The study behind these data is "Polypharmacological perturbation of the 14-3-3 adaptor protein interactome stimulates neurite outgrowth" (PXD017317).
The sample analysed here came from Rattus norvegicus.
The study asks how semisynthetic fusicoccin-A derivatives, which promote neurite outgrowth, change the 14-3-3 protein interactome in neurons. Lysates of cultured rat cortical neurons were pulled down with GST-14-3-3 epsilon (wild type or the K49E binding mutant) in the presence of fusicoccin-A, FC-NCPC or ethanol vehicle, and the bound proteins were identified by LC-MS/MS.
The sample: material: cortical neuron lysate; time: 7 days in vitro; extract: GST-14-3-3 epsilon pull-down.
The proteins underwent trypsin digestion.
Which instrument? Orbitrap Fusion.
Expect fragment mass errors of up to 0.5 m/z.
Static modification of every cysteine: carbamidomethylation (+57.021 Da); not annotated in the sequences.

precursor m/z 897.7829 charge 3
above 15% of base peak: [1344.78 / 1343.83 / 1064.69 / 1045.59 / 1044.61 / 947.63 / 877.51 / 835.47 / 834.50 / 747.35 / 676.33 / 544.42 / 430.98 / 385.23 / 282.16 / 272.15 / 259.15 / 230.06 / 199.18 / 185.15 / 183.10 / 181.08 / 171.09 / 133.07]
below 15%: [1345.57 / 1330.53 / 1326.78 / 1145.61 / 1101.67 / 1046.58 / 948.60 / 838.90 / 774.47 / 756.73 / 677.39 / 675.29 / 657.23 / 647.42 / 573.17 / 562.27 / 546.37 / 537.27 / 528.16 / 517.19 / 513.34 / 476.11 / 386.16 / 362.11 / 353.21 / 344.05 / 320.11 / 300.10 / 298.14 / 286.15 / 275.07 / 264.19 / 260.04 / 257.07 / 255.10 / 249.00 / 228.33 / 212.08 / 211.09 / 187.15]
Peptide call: EFGDLLVDNMDVPTTPLSAYQIPR
Match probability: 99%
Formula: C120H187N29O39S | Theoretical neutral mass: 2690.3262 Da | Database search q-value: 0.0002 | Measured neutral mass: 2690.327 Da | Order not fixed by the main ion series: E1-L5, D8-V12, P13-T14, P23-R24
Fragment matches:
y9	1044.61
y9 isotope	1045.59
y7	834.50
y12	1343.83
y5	676.33
y2	272.15
y7 isotope	835.47
y8	947.63
y3	385.23
y6	747.35
b2-H2O	259.15
y12 isotope	1344.78
y4	513.34
y5 isotope	677.39
b6	675.29
y2-NH3	255.10
b7	774.47
y10	1145.61
b6-H2O	657.23
y8 isotope	948.60
b5	562.27